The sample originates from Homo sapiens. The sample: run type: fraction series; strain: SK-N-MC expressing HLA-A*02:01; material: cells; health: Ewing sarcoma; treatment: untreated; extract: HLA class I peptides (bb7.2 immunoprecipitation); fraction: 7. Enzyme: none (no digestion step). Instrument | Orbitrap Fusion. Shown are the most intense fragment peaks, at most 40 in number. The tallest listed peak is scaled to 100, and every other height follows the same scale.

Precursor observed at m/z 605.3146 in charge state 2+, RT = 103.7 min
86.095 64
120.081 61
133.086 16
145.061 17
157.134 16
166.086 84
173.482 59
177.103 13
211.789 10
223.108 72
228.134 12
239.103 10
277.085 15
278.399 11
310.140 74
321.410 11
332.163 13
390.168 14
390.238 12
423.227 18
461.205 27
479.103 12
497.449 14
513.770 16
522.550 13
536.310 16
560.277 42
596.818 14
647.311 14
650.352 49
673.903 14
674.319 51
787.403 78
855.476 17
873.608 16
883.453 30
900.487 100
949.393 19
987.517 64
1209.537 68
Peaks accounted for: 166.086 (y1 +F); 223.108 (y2 +G); 310.140 (y3 +S); 423.227 (y4 +L); 536.310 (y5 +L); 650.352 (y6 +N); 332.163 (b3 +ALM(ox)); 461.205 (b4 +E); 560.277 (b5 +V); 674.319 (b6 +N); 787.403 (b7 +L); 900.487 (b8 +L); 987.517 (b9 +S); 883.453 (b8-NH3); 157.134 (a2); 145.061 (internal SG); 228.134 (internal NL); 277.085 (internal M(ox)E); 390.168 (internal LM(ox)E); 86.095 (imm. L/I); 120.081 (imm. F)
Interpretation: ALM(ox)EVNLLSGF
Posterior probability: 99%
Also possible: none in contention
Elemental formula: C54H88N12O17S
Monoisotopic mass: 1208.6111 Da
Precursor mass error: +2.9 ppm
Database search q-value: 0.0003
Organism: Homo sapiens
Observed mass: 1208.615 Da
Order not fixed by the main ion series: A1-M3